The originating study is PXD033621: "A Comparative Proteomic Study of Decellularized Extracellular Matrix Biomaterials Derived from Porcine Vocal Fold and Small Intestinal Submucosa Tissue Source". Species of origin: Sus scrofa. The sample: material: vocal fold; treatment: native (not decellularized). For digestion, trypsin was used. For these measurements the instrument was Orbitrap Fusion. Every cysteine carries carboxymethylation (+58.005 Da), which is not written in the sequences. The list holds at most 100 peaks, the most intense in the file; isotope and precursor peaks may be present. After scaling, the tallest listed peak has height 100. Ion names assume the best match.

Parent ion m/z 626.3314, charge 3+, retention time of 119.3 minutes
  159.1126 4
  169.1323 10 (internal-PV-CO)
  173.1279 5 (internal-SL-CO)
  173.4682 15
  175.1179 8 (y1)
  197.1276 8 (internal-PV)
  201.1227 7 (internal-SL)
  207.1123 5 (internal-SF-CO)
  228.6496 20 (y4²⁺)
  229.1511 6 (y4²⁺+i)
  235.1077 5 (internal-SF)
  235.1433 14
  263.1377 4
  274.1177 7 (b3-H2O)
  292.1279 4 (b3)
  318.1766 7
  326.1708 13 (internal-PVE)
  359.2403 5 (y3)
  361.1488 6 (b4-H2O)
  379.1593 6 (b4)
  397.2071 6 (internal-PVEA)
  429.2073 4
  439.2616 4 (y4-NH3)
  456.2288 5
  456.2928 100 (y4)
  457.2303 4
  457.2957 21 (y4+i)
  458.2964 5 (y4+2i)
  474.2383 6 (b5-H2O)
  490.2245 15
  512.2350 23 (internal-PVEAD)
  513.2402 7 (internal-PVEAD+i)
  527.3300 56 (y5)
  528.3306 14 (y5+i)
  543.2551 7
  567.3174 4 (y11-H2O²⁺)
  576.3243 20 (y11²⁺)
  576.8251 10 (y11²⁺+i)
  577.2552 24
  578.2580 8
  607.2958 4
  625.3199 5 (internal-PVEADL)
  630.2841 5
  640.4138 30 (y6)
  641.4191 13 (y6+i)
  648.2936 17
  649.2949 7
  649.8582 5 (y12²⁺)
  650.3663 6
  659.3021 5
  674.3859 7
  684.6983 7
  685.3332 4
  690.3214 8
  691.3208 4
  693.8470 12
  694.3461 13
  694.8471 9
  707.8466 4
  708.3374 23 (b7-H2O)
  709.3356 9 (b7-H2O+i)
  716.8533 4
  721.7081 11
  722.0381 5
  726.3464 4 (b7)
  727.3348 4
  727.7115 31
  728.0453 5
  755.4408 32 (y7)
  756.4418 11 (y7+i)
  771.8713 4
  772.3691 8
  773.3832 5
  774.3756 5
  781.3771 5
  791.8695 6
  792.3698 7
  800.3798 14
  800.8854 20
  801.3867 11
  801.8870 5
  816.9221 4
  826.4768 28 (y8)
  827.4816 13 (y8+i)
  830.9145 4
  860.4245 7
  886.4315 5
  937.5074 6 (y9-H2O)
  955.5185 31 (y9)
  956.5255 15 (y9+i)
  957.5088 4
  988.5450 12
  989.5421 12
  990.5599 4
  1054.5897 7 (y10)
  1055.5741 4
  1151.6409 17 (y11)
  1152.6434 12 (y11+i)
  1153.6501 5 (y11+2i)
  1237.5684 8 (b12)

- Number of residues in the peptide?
  Residues: 18.

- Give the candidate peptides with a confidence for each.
  1. GSFSLSFPVEADLAPIAR, 0.99

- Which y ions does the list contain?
  y1, y3, y4, y5, y6, y7, y8, y9, y10, y11 and y12.